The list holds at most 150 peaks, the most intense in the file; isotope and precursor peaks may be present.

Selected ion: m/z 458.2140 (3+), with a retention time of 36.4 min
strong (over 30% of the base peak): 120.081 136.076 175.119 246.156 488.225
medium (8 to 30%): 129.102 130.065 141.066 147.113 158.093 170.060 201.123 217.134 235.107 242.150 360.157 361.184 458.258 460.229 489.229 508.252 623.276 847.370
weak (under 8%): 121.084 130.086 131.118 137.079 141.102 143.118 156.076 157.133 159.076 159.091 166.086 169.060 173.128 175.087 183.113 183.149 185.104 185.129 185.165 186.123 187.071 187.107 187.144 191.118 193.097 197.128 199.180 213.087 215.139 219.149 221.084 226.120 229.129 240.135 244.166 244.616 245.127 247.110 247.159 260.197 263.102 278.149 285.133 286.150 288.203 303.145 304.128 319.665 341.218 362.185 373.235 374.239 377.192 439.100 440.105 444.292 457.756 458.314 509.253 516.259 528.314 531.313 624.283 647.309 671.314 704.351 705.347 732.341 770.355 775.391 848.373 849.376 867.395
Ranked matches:
- EGYRPFDFDAR, 99%
Chemical formula: C62H85N17O19; Backbone bonds with an ion: 8 of 10; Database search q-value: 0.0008; Protein: L-2-hydroxyglutarate dehydrogenase, mitochondrial (L2hgdh, Q91YP0); Residues: 337-347
Peaks accounted for: [(175.119, "y1 +R"), (246.156, "y2 +A"), (361.184, "y3 +D"), (508.252, "y4 +F"), (623.276, "y5 +D"), (770.355, "y6 +F"), (867.395, "y7 +P"), (187.071, "b2 +EG"), (158.093, "y1-17"), (229.129, "y2-17"), (169.060, "b2-18"), (488.225, "b4-18"), (244.616, "b4-18^2"), (732.341, "b6-18"), (847.370, "b7-18"), (159.076, "a2"), (217.134, "internal PF-28"), (235.107, "internal FD-28"), (245.127, "internal PF"), (263.102, "internal FD"), (360.157, "internal PFD"), (377.192, "internal GYR"), (516.259, "internal RPFD"), (120.081, "imm. F"), (136.076, "imm. Y"), (121.084, "imm. F+i"), (137.079, "imm. Y+i"), (247.159, "y2+i"), (362.185, "y3+i"), (489.229, "b4-18+i"), (509.253, "y4+i"), (624.283, "y5+i"), (848.373, "b7-18+i"), (849.376, "b7-18+2i")]

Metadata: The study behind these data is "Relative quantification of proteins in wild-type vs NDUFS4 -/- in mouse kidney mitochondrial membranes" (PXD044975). The origin of the sample is Mus musculus. The study examines how loss of complex I subunit NDUFS4, in a mouse model of Leigh syndrome, affects complex I structure, assembly and function. This dataset gives label-free relative quantification of proteins in kidney mitochondrial membranes from wild-type and ndufs4 knockout littermates, with repeated injections of one sample per genotype. Sample conditions: material: kidney mitochondrial membranes; genotype: wild type; health: healthy; time: age 4-5 weeks. The sample was digested using trypsin. Data were collected with HCD fragmentation on Q Exactive HF.